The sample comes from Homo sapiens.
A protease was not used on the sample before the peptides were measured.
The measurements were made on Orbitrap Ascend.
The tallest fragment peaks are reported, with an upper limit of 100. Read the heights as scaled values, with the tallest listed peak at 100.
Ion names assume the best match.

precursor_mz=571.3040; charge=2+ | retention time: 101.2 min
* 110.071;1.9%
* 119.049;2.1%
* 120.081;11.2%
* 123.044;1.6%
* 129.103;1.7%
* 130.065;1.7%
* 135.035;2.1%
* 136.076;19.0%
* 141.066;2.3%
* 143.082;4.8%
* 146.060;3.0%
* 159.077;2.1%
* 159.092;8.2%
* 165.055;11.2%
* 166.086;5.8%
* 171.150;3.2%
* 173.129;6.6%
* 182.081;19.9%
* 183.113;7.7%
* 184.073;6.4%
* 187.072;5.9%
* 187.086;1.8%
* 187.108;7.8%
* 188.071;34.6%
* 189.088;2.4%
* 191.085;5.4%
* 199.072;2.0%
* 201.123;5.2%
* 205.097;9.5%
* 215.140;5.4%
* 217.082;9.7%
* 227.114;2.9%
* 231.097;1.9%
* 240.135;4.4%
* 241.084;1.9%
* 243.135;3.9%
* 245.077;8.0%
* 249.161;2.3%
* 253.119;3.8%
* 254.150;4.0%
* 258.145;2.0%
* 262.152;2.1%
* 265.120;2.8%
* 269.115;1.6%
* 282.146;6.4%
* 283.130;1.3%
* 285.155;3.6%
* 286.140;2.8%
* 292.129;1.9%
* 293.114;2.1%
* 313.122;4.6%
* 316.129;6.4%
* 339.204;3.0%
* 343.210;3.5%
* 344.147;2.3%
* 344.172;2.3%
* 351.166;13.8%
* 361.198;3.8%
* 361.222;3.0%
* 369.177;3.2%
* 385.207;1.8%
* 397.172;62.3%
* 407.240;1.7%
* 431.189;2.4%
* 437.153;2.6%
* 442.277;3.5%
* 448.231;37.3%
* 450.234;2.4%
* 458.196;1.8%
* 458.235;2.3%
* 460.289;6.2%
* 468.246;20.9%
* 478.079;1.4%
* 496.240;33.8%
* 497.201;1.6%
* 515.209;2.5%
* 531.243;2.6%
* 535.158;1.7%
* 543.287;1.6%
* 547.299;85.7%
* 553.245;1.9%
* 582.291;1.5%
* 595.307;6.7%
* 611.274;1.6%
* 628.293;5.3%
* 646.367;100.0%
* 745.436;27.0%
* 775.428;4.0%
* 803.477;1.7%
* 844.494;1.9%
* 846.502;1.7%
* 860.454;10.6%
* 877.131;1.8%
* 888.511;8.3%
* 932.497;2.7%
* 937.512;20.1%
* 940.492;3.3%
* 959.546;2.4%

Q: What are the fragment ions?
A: y1 (205.10) | y2 (361.20) | y3 (448.23) | y4 (547.30) | y5 (646.37) | y6 (745.44) | b3 (282.15) | b4 (397.17) | b5 (496.24) | b6 (595.31) | b9 (937.51) | y1-H2O (187.09) | y2-NH3 (344.17) | b3-NH3 (265.12) | a2 (183.11) | a3 (254.15) | a4 (369.18) | a5 (468.25) | internal-AD-CO (159.08) | internal-AD (187.07) | internal-VS (187.11) | internal-VAD (286.14) | internal-VSR (343.21) | internal-VADV (385.21) | internal-VVSR (442.28) | immonium W (159.09)

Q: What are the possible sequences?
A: (pyro)-QVADVVVSRW
Confidence: confident

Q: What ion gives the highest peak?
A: The m/z 646.367 peak is y5, meaning the last 5 residues (VVSRW), charge 1+.